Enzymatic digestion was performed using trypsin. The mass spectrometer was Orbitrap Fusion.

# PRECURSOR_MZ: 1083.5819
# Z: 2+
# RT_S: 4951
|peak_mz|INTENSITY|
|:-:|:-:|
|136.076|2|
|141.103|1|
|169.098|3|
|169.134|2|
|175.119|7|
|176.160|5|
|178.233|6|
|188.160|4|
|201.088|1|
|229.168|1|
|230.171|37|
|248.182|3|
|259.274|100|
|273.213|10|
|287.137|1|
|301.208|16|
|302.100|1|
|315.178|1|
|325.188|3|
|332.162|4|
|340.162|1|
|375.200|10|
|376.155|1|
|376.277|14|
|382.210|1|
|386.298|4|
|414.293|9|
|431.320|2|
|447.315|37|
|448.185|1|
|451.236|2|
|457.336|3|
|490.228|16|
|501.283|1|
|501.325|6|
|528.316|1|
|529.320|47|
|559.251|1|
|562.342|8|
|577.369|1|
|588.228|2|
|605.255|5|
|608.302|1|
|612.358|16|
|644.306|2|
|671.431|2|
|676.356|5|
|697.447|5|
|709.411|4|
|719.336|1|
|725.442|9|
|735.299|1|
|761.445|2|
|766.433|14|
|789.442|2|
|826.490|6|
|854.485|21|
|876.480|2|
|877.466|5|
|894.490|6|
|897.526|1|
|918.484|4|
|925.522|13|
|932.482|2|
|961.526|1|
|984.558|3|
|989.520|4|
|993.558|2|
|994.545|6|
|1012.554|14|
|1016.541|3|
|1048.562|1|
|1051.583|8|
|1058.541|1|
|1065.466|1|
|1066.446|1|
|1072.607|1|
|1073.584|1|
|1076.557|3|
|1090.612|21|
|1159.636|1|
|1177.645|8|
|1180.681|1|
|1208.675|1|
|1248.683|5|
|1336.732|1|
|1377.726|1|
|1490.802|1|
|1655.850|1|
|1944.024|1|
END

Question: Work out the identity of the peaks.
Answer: {"529.320": "b3", "447.315": "y2", "230.171": "intact tag", "854.485": "b6-CH4SO", "1090.612": "y8", "301.208": "b1", "612.358": "b4-CH4SO", "1012.554": "b8-CH4SO", "766.433": "y5", "376.277": "y1", "925.522": "b7-CH4SO", "273.213": "a1", "414.293": "b2", "725.442": "b5-CH4SO", "562.342": "y3", "1051.583": "prec-CH4SO^2+", "1177.645": "y9", "894.490": "y6", "501.325": "a3", "877.466": "y6-NH3", "1248.683": "y10", "676.356": "b4", "386.298": "a2", "709.411": "y4", "918.484": "b6", "989.520": "b7", "325.188": "internal PVQ", "1076.557": "b8", "993.558": "y7", "644.306": "internal PVQGFD", "789.442": "b5", "876.480": "y6-H2O", "761.445": "a5", "1208.675": "b10-CH4SO", "448.185": "internal QGFD", "1377.726": "y11", "1072.607": "y8-H2O", "1058.541": "b8-H2O", "201.088": "internal EA", "1490.802": "y12", "1336.732": "b11-CH4SO", "961.526": "a7", "382.210": "internal PVQG", "1048.562": "a8", "1655.850": "b14-CH4SO", "376.155": "internal LDM[Oxidation]", "1073.584": "y8-NH3", "1159.636": "y9-H2O"}

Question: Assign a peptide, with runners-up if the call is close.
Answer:
1) [TMT6plex]-ALDM[Oxidation]LEASPVQGFDAK[TMT6plex] (99%)

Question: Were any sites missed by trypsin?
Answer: None.

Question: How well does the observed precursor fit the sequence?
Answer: theoretical_mz=1083.5795; error=+2.2 ppm.

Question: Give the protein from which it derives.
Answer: Malate dehydrogenase (mdh, P49814), residues 48 to 63.